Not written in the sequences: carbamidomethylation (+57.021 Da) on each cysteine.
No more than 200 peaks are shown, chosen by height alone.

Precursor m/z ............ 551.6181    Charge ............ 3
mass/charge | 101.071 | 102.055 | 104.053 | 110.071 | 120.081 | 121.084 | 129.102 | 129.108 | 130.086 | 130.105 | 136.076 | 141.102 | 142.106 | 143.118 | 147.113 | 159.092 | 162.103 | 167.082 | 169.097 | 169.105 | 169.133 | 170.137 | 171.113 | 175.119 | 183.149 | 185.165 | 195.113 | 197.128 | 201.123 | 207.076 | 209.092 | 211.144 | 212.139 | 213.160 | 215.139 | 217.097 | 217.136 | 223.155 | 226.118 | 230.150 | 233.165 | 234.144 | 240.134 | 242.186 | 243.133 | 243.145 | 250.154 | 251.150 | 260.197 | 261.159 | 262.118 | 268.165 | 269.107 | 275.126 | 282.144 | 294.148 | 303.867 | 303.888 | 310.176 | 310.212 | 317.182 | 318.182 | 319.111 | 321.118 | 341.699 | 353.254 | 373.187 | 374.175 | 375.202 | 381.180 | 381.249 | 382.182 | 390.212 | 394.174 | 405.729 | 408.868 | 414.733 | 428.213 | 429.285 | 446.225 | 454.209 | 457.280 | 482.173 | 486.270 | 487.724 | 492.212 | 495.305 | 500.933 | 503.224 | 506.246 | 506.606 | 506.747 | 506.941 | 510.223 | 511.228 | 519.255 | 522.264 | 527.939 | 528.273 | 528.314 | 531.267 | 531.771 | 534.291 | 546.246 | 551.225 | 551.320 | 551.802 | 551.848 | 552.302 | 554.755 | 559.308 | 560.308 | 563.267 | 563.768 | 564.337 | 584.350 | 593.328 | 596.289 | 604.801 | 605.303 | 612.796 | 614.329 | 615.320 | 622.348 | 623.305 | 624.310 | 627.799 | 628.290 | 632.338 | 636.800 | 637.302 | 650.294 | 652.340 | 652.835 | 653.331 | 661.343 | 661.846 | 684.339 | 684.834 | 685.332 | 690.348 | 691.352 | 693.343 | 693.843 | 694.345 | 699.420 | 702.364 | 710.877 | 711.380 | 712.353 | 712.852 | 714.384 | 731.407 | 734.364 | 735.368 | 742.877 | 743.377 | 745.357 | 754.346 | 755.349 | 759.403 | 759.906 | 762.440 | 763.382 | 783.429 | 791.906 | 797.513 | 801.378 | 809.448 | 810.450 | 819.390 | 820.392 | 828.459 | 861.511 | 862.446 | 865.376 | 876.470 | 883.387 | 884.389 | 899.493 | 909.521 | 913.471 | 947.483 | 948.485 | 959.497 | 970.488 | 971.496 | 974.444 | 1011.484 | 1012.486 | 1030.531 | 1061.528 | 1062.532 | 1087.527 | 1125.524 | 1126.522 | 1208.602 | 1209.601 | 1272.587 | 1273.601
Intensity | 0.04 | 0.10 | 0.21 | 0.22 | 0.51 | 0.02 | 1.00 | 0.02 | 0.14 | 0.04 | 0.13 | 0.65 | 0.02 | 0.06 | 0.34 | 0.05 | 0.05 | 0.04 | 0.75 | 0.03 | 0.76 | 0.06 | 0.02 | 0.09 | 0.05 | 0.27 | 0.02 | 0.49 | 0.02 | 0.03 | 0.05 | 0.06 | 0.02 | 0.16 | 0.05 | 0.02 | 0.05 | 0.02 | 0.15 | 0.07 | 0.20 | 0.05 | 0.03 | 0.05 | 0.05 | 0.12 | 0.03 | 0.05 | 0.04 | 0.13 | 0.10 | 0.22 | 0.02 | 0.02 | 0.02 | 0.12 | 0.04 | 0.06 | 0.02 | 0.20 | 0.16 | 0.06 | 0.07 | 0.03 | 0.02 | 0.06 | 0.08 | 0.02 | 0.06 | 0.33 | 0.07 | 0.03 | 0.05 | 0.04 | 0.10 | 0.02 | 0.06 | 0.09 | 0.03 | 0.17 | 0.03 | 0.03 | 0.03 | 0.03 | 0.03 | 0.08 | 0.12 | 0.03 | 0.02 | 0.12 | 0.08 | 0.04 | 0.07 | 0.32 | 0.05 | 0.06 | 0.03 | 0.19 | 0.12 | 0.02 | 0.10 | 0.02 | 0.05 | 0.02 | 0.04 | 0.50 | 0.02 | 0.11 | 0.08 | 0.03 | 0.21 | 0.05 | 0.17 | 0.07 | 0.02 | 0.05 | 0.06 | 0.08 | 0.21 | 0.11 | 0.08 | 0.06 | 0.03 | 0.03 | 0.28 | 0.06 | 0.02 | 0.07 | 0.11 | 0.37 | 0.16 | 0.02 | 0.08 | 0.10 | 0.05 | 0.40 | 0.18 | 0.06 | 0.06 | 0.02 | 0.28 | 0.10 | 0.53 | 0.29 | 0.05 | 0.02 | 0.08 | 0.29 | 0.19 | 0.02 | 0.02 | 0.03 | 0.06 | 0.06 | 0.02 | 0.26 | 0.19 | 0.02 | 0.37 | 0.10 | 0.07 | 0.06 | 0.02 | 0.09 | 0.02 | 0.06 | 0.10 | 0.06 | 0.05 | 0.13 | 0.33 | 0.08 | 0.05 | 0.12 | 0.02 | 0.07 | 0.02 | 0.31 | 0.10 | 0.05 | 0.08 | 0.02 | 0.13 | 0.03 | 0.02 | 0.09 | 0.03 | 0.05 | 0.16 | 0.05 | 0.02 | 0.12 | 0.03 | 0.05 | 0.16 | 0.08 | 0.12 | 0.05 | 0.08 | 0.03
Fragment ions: y1+ 147.113, y2+ 294.148, y3+ 381.180, y4+ 510.223, y5+ 623.305, y6+ 754.346, y7+ 883.387, y8+ 1011.484, y8++ 506.246, y9+ 1125.524, y9++ 563.267, y10+ 1272.587, y10++ 636.800, y11++ 693.343, y12++ 742.877, y13+++ 527.939, b2+ 169.097, b3+ 268.165, b4+ 381.249, b5+ 528.314, b8+ 899.493, b9+ 1030.531, y1-H2O+ 129.102, y1-NH3+ 130.086, y2-CH4SO+ 230.150, y3-CH4SO+ 317.182, y4-CH4SO+ 446.225, y4-H2O+ 492.212, y5-CH4SO+ 559.308, y6-CH4SO+ 690.348, y7-CH4SO+ 819.390, y7-H2O+ 865.376, y8-CH4SO+ 947.483, y9-CH4SO+ 1061.528, y9-CH4SO++ 531.267, y9-NH3++ 554.755, y10-CH4SO+ 1208.602, y10-CH4SO++ 604.801, y10-H2O++ 627.799, y10-NH3++ 628.290, y11-CH4SO++ 661.343, y11-H2O++ 684.339, y11-NH3++ 684.834, y12-CH4SO++ 710.877, y12-NH3++ 734.364, b3-H2O+ 250.154, b13-NH3++ 745.357, a2+ 141.102, a4+ 353.254, PV-CO internal 169.133, VL-CO internal 185.165, PV internal 197.128, VL internal 213.160, IE-CO internal 215.139, LF-CO internal 233.165, IE internal 243.133, NK internal 243.145, LF internal 261.159, FN internal 262.118, PVL internal 310.212, EMI internal 374.175, LFN internal 375.202, FNK internal 390.212, PVLF internal 457.280, NKEM internal 503.224, FNKE internal 519.255, PVLFNK internal 699.420, imm E 102.055, imm M 104.053, imm F 120.081, imm F iso1 121.084, y1-H2O+ iso1 130.105, a2+ iso1 142.106, PV-CO internal iso1 170.137, y3-CH4SO+ iso1 318.182, y3+ iso1 382.182, y8++ iso1 506.747, y4+ iso1 511.228, y13+++ iso1 528.273, y9-CH4SO++ iso1 531.771, y5-CH4SO+ iso1 560.308, y9++ iso1 563.768, y10-CH4SO++ iso1 605.303, y5+ iso1 624.310, y10++ iso1 637.302, y11-CH4SO++ iso1 661.846, y11-NH3++ iso1 685.332, y6-CH4SO+ iso1 691.352, y11++ iso1 693.843, y11++ iso2 694.345, y12-CH4SO++ iso1 711.380, y12++ iso1 743.377, y6+ iso1 755.349, y7-CH4SO+ iso1 820.392, y7+ iso1 884.389, y8-CH4SO+ iso1 948.485, y8+ iso1 1012.486, y9-CH4SO+ iso1 1062.532, y9+ iso1 1126.522, y10-CH4SO+ iso1 1209.601, y10+ iso1 1273.601
Possible identities:
#1 APVLFNKEMIESM(ox)K, probability 99%
PTMs: oxidation on M13
Calculated monoisotopic mass: 1651.8314 Da
Explained intensity: 74%

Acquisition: Sampled organism(s): Homo sapiens. Experimental condition: material: right atrium biopsy; clinical group: mitral valve regurgitation; fraction: 5. The digest was prepared with trypsin. Instrument: Q Exactive; fragmentation: HCD.